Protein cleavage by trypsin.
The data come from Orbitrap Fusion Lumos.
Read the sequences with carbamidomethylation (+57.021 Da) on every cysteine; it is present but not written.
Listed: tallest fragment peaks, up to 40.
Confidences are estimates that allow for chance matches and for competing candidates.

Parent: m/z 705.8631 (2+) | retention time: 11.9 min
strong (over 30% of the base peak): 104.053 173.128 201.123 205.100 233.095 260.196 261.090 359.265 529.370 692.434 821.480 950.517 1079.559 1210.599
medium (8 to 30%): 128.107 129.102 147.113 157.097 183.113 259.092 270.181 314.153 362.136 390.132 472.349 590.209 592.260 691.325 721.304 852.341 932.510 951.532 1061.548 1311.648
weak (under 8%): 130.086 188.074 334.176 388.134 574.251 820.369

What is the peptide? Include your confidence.
VTMEEEYGLVLK [almost certain]

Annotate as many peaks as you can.
- y1, 147.113
- y2, 260.196
- y3, 359.265
- y4, 472.349
- y5, 529.370
- y6, 692.434
- y7, 821.480
- y8, 950.517
- y9, 1079.559
- y10, 1210.599
- y11, 1311.648
- b2, 201.123
- y1-H2O, 129.102
- y1-NH3, 130.086
- y8-H2O, 932.510
- y9-H2O, 1061.548
- b2-H2O, 183.113
- b3-H2O, 314.153
- a2, 173.128
- internal TM-CO, 205.100
- internal TM, 233.095
- internal EE, 259.092
- internal ME, 261.090
- internal GLV, 270.181
- internal YGL, 334.176
- internal TME, 362.136
- internal EEE, 388.134
- internal MEE, 390.132
- M immonium, 104.053

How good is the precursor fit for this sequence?
Calculated m/z 705.8629 implies an error of +0.3 ppm.

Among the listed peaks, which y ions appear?
y1, y2, y3, y4, y5, y6, y7, y8, y9, y10 and y11.

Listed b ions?
b2.